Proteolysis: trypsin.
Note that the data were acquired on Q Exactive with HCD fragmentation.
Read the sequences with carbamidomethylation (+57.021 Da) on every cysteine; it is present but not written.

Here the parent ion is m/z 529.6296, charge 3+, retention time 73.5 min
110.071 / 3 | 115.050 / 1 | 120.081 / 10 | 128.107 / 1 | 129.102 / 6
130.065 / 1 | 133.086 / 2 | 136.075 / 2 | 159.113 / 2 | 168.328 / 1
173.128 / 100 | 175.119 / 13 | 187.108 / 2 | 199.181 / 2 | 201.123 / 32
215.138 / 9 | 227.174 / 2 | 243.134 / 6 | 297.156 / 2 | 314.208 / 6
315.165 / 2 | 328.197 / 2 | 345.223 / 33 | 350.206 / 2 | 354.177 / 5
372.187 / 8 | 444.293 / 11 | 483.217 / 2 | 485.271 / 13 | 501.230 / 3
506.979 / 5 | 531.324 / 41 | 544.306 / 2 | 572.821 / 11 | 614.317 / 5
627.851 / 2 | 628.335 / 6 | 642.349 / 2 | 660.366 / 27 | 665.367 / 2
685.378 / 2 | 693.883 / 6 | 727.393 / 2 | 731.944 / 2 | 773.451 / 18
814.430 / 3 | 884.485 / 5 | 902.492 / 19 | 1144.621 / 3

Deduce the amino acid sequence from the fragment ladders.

The neutral mass calculated from the precursor m/z 529.6296 and charge 3+ is 1585.867 Da.

y ladder as read from the C-terminus, with water plus a proton (19.018) as the base:
y1 175.119: +156.101 = R
y3 345.223: +170.104 = a gap consistent with A + V, or G + L/I
y4 444.293: +99.070 = V
y5 531.324: +87.031 = S
y6 660.366: +129.042 = E
y7 773.451: +113.085 = L/I
y8 902.492: +129.041 = E
y(n) 1144.621: +242.129 = a gap consistent with E + L/I, or K + N
Mass difference, last y ion to MH+: 442.25 = residues left unassigned

The b ladder begins at 1.007 (a proton) and is read from the N-terminus:
b2 201.123: +200.116 = a gap consistent with L/I + S, or T + V
b3 314.208: +113.085 = L/I
b(n) 814.430: +500.222 = residues left unassigned

Between the cleavages of b 314.208 and y 1144.621, by the precursor mass: 129.05 = E

What the steps support is [gap 200.116]LE[gap 242.129]ELESV[gap 170.104]R; they leave the rest open. Mass does not tell L from I, so L stands for either.

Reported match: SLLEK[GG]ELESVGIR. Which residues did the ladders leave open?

SL accounts for the 200.116 gap (calc. 200.116).
K[GG] accounts for the 242.129 gap (calc. 242.138).
GI accounts for the 170.104 gap (calc. 170.106).
The whole peptide comes to 1585.868 Da, against 1585.867 measured.

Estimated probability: 99%
Peak labels:
175.12 → y(1)
345.22 → y(3)
444.29 → y(4)
531.32 → y(5)
660.37 → y(6)
773.45 → y(7)
902.49 → y(8)
1144.62 → y(9)
572.82 → y(9)²⁺
693.88 → y(11)²⁺
201.12 → b(2)
314.21 → b(3)
814.43 → b(6)
328.20 → y(3)-NH3
884.49 → y(8)-H2O
628.34 → y(10)-H2O²⁺
173.13 → a(2)
159.11 → SV-CO internal
187.11 → SV internal
199.18 → LL-CO internal
215.14 → LE-CO internal
227.17 → LL internal
243.13 → LE internal
354.18 → EK[GG]-H2O internal
372.19 → EK[GG] internal
483.22 → EK[GG]E-H2O internal
485.27 → LEK[GG] internal
501.23 → EK[GG]E internal
614.32 → LEK[GG]E internal